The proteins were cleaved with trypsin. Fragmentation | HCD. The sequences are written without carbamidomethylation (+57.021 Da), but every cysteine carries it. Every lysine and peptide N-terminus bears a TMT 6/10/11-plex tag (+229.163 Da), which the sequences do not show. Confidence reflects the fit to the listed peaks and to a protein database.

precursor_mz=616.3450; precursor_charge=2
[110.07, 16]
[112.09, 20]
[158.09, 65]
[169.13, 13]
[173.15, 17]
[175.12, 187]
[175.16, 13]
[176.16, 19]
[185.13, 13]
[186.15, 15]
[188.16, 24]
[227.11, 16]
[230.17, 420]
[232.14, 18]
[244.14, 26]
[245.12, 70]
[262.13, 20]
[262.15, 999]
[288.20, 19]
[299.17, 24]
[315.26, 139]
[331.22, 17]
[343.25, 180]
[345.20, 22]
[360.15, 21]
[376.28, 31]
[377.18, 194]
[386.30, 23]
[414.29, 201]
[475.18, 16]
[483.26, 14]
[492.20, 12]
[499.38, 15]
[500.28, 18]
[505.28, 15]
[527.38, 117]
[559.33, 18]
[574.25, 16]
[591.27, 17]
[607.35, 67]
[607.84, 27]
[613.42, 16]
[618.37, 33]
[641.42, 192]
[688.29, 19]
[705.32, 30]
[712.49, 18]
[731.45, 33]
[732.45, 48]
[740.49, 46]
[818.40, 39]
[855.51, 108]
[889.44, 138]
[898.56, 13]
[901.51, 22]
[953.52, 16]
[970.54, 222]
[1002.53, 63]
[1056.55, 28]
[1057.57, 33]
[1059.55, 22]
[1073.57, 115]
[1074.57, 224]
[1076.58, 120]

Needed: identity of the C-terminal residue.
Arginine, written R.

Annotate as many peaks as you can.
mz,ion
175.12,y1+ +R
262.15,y2+ +S
377.18,y3+ +D
492.20,y4+ +D
591.27,y5+ +V
705.32,y6+ +N
818.40,y7+ +L
889.44,y8+ +A
343.25,b1+ +I
414.29,b2+ +A
527.38,b3+ +L
641.42,b4+ +N
740.49,b5+ +V
855.51,b6+ +D
970.54,b7+ +D
1057.57,b8+ +S
158.09,y1-NH3+
244.14,y2-H2O+
245.12,y2-NH3+
360.15,y3-NH3+
475.18,y4-NH3+
688.29,y6-NH3+
953.52,b7-NH3+
315.26,a1+
386.30,a2+
499.38,a3+
613.42,a4+
712.49,a5+
185.13,internal AL
299.17,internal ALN
112.09,imm R-NH3
230.17,intact tag

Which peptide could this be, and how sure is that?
{"IALNVDDSR": "99%"}

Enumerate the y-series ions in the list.
y1, y2, y3, y4, y5, y6, y7 and y8.

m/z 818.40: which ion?
The signal at m/z 818.40 is annotated y7+: the last 7 residues (LNVDDSR), charge 1+.

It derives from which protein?
Protein kinase C epsilon type (PRKCE, Q02156, Homo sapiens), residues 42 to 50; the same sequence is also encoded elsewhere (other genes: 1).